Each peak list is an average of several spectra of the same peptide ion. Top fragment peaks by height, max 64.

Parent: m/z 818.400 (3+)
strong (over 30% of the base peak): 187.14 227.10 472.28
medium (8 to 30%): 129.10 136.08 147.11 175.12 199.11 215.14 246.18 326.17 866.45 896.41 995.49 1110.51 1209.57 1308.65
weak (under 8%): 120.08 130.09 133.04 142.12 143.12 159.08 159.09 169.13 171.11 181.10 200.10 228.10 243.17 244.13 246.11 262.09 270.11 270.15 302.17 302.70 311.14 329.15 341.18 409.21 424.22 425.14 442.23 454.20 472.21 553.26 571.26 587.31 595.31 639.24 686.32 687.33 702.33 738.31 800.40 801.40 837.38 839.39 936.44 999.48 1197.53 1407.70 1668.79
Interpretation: TISGTPEVTC[+57.0215]VVVDVGHDDPEVK (99%)
Modifications: carbamidomethylation on C10; Calculated mass: 2452.1792 Da; Explained intensity: 72%; Backbone bonds with an ion: 15 of 22
Assigned peaks:
147.11,y1 +K
246.18,y2 +V
472.28,y4 +PE
587.31,y5 +D
702.33,y6 +D
839.39,y7 +H
896.41,y8 +G
995.49,y9 +V
1110.51,y10 +D
1209.57,y11 +V
1308.65,y12 +V
1407.70,y13 +V
1668.79,y15 +TC[+57.0215]
215.14,b2 +TI
302.17,b3 +S
129.10,y1-H2O
130.09,y1-NH3
341.18,b4-H2O
442.23,b5-H2O
187.14,a2
159.08,GT internal
171.11,TP-CO internal
181.10,TP-H2O internal
199.11,TP internal
227.10,PE internal
228.10,SGT-H2O internal
246.11,SGT internal
262.09,TC[+57.0215] internal
326.17,PEV internal
425.14,GHDD internal
686.32,PEVTC[+57.0215]V internal
133.04,Imm-C(cam)
687.33,PEVTC[+57.0215]V internal iso1

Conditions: Sample: Escherichia coli. MS2 fragmentation method: HCD.